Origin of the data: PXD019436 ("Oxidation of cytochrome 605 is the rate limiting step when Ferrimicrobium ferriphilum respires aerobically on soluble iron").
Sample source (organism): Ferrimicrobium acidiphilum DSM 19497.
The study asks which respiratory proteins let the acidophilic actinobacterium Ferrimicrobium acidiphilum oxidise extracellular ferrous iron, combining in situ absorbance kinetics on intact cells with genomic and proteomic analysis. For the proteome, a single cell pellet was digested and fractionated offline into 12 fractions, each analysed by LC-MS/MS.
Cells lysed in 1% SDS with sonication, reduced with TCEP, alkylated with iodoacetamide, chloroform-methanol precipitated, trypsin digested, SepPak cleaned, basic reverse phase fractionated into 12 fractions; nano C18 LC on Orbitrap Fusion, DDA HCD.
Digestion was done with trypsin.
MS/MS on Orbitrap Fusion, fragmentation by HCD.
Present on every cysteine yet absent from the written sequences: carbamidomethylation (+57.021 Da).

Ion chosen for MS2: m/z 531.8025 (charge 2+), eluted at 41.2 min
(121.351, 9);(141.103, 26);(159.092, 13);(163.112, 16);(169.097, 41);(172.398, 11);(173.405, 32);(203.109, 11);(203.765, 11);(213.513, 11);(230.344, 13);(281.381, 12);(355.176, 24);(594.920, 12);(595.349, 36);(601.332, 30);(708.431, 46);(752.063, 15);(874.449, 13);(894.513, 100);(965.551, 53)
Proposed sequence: PAWITSFLK
Certainty: very strong
PTMs: none | Chemical formula: C53H79N11O12 | Theoretical neutral mass: 1061.5910 Da | Intensity explained: 63% | Bonds covered: 4 of 8 | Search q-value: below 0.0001 | Cleavage: one end was not made by the enzyme
Matched peaks: 595.349 y5; 708.431 y6; 894.513 y7; 965.551 y8; 169.097 b2; 355.176 b3; 141.103 a2; 159.092 W immonium